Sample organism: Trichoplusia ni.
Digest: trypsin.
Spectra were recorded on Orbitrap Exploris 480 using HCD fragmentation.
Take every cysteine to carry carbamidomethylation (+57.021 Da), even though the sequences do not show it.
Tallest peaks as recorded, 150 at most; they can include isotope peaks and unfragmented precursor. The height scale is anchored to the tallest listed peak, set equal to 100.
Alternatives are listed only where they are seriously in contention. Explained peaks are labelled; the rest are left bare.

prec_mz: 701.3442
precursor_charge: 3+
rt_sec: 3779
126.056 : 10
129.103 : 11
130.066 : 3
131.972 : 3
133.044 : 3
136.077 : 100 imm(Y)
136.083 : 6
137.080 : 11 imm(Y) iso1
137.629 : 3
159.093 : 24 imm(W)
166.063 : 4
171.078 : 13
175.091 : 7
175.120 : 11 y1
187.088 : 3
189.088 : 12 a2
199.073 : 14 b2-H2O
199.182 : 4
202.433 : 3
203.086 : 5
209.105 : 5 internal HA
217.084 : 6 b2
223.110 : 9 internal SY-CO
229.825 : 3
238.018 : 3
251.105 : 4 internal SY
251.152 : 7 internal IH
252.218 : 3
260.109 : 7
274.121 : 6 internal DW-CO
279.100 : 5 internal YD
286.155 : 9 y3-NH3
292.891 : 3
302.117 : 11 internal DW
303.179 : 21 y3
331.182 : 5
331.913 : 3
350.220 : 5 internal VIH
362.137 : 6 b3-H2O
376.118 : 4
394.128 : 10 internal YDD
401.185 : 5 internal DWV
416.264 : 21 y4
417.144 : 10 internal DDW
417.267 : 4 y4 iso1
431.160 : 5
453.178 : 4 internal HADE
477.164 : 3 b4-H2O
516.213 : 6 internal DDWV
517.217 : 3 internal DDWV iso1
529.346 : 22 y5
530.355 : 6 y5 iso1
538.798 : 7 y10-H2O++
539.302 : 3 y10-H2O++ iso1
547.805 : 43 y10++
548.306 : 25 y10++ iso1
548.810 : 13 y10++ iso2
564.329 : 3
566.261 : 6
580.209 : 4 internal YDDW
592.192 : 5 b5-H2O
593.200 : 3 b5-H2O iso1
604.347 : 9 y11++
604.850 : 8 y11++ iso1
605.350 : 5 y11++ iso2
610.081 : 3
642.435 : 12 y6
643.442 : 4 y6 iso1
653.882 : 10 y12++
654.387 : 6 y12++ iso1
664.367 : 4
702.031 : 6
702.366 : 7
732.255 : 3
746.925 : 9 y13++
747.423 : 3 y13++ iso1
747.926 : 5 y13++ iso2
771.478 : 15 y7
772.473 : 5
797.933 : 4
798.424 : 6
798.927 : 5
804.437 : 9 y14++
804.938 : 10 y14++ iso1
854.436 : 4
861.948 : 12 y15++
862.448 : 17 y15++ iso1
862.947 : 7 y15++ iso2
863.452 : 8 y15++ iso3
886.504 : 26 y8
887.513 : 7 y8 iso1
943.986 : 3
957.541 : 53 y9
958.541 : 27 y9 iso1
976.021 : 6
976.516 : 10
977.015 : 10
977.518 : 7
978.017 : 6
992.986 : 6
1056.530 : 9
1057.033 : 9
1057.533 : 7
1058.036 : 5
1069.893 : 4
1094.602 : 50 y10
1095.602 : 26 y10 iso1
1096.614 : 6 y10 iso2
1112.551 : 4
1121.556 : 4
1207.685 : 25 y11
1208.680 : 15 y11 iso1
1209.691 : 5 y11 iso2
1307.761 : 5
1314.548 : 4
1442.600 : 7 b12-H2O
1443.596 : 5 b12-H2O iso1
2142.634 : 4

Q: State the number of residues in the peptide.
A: 18 amino acid residues.

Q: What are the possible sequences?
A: ESYDDWVIHADEILIGAR
Certainty: high, 99%

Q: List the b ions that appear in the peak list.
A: b2.

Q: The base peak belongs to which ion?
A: The ion at m/z 136.077 is imm(Y), corresponding to the immonium ion of tyrosine.

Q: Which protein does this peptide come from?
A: non-specific serine/threonine protein kinase (LOC113493668, A0A7E5VGT0), residues 416 to 433.

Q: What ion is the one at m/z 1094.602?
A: Peak m/z 1094.602 -> y10: the last 10 residues (HADEILIGAR), charge 1+.